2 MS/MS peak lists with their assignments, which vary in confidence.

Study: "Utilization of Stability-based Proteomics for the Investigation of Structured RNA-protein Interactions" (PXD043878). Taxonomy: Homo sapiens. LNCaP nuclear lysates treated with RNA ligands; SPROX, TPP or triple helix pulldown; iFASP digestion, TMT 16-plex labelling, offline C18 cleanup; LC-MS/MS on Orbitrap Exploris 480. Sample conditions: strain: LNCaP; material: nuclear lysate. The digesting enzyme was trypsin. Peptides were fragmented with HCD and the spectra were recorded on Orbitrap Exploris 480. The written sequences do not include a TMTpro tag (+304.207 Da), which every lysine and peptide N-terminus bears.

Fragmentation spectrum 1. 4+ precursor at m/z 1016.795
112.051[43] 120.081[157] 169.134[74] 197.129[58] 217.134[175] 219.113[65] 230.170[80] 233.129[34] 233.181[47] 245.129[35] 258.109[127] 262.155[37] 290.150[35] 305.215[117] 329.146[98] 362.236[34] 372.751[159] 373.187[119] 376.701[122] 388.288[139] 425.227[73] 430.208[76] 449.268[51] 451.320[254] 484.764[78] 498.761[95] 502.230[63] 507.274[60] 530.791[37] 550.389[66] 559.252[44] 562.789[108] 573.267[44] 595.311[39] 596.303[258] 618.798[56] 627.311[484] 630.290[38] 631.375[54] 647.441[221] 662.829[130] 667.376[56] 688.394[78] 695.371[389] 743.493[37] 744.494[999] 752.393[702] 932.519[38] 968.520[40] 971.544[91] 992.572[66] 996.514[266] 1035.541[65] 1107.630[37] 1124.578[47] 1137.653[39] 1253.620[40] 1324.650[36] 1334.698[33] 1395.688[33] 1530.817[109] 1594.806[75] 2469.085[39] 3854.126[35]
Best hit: GSM[Oxidation]VGPFQEAAFALPVSGM[Oxidation]DKPVFTDPPVK (99%)
Monoisotopic mass: 4063.1620 Da; Bonds covered: 15 of 29; Organism: Homo sapiens; Residues whose order the peaks leave open: P6-F7, F12-V23, F24-D26
Peak identities: 120.08 = Imm-F; 169.13 = int. PV-CO; 197.13 = int. PV; 217.13 = int. PF-CO; 219.11 = int. AF; 245.13 = int. PF; 258.11 = int. QE; 290.15 = int. AAF; 305.22 = cleaved tag; 329.15 = int. QEA; 362.24 = b1; 372.75 = y4++; 373.19 = int. PFQ; 430.21 = int. GPFQ; 449.27 = b2; 451.32 = y1; 502.23 = int. PFQE; 550.39 = y2; 573.27 = int. PFQEA; 596.30 = b3; 631.38 = b4-CH4SO; 647.44 = y3; 667.38 = a4; 688.39 = b5-CH4SO; 695.37 = b4; 744.49 = y4; 752.39 = b5; 932.52 = b7-CH4SO; 968.52 = a7; 996.51 = b7; 1107.63 = y7; 1124.58 = b8; 1253.62 = b9; 1324.65 = b10; 1395.69 = b11; 1594.81 = b25-NH3++

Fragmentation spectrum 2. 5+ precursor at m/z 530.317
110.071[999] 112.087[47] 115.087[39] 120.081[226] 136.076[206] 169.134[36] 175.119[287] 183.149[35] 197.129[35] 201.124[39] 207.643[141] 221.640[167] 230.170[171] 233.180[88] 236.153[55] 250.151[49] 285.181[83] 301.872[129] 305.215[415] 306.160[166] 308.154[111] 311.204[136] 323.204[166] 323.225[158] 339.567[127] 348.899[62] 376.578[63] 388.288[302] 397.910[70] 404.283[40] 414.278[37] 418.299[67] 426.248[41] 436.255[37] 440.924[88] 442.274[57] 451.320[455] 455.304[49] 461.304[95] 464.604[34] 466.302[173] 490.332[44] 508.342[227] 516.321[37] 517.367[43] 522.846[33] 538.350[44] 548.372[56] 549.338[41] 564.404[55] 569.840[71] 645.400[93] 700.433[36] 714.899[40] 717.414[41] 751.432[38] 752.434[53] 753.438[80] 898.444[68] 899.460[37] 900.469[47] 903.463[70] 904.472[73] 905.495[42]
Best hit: HGKIMEAM[Oxidation]EKLK (50%) or HGKIM[Oxidation]EAMEKLK (50%)
Organism: Homo sapiens
Peak identities, taking the likeliest candidate: 110.07 = Imm-H; 221.64 = b1++; 250.15 = b2++; 305.22 = cleaved tag; 311.20 = b3+++; 348.90 = b4+++; 414.28 = a1; 442.27 = b1; 451.32 = y1; 466.30 = b3++; 522.85 = b4++; 564.40 = y2